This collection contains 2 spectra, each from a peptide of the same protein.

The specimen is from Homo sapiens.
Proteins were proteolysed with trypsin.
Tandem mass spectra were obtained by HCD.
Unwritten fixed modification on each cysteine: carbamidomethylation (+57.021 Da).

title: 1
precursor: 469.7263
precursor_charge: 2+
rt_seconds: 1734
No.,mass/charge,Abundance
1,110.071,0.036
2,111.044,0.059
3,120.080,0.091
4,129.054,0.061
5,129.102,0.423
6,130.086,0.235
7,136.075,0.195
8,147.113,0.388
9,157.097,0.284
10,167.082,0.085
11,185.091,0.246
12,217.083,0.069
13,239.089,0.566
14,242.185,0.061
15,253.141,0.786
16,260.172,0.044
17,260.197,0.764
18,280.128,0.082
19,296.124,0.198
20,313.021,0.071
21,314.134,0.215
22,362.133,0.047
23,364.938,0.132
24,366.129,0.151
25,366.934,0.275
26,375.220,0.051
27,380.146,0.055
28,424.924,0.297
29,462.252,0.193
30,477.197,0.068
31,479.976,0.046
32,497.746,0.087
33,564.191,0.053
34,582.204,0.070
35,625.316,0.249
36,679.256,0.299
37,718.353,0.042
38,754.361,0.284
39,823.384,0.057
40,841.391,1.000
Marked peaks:
mz,ion
147.11,y1 +K
260.20,y2 +L
375.22,y3 +D
462.25,y4 +S
625.32,y5 +Y
754.36,y6 +E
841.39,y7 +S
185.09,b2 +PS
314.13,b3 +E
477.20,b4 +Y
679.26,b6 +SD
129.10,y1-H2O
130.09,y1-NH3
242.19,y2-H2O
823.38,y7-H2O
167.08,b2-H2O
296.12,b3-H2O
157.10,a2
217.08,int(SE)
362.13,int(SEY-H2O)
366.13,int(YSD)
380.15,int(SEY)
136.08,immonium Y
Interpretation: PSEYSDLK (prob. 99%)

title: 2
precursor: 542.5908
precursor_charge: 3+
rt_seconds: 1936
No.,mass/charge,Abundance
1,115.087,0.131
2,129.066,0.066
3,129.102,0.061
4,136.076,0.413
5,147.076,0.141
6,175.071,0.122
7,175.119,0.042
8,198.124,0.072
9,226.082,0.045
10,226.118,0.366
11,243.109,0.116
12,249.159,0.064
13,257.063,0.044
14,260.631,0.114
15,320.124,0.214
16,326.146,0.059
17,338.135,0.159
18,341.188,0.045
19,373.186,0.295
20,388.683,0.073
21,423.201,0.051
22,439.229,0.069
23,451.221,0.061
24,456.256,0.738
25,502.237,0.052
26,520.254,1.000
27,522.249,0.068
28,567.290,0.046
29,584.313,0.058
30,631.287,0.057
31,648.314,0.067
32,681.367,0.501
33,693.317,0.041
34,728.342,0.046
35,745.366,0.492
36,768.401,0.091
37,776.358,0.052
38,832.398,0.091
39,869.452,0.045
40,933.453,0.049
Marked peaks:
mz,ion
175.12,y1 +R
423.20,y3 +TM(ox)
520.25,y4 +P
260.63,y4++
648.31,y5 +Q
745.37,y6 +P
373.19,y6++
832.40,y7 +S
933.45,y8 +T
175.07,b2 +SS
338.14,b3 +Y
451.22,b4 +L
693.32,b6 +NQ
456.26,y4-CH4SO
584.31,y5-CH4SO
631.29,y5-NH3
681.37,y6-CH4SO
728.34,y6-NH3
341.19,y6-CH4SO++
768.40,y7-CH4SO
869.45,y8-CH4SO
522.25,y9-H2O++
320.12,b3-H2O
776.36,b7-H2O
147.08,a2
198.12,int(PQ-CO)
226.12,int(PQ)
243.11,int(NQ)
136.08,immonium Y
Interpretation: SSYLNQTSPQPTM(ox)R (prob. 99%)

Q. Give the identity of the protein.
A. Serine/threonine-protein kinase PAK 5 (PAK5, Q9P286).

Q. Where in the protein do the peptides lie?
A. PSEYSDLK (209-216), SSYLNQTSPQPTMR (270-283).

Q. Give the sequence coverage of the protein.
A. Coverage by residue: 22 of 719 (3%).